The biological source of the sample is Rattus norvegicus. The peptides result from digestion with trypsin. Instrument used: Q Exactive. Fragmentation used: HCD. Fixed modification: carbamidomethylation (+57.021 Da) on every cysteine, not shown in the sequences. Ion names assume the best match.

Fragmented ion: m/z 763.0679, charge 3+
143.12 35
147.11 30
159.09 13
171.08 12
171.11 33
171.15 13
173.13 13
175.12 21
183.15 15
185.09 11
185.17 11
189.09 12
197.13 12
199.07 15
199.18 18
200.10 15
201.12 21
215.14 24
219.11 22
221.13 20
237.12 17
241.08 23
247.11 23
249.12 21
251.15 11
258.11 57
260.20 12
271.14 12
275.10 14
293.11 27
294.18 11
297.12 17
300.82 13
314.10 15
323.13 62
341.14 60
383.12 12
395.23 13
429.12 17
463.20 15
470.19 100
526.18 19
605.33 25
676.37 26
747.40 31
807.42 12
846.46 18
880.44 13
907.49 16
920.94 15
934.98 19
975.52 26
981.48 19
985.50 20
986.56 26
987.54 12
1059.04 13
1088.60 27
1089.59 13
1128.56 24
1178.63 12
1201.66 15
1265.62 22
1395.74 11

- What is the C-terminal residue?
  K (lysine).

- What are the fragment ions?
  147.11	y1 +K
260.20	y2 +L
605.33	y6
676.37	y7 +A
747.40	y8 +A
846.46	y9 +V
975.52	y10 +Q[Deamidated]
1088.60	y11 +I
1201.66	y12 +L
1395.74	y14 +GH
934.98	y19 2+
985.50	y20 2+ +T
1059.04	y21 2+ +F
171.11	b2 +VA
143.12	a2
200.10	internal AAG

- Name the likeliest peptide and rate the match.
  VAFTGSTEVGHLIQ[Deamidated]VAAGSSNLK (0.99)

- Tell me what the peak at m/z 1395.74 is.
  The ion y14 accounts for m/z 1395.74: the last 14 residues (GHLIQVAAGSSNLK), charge 1+.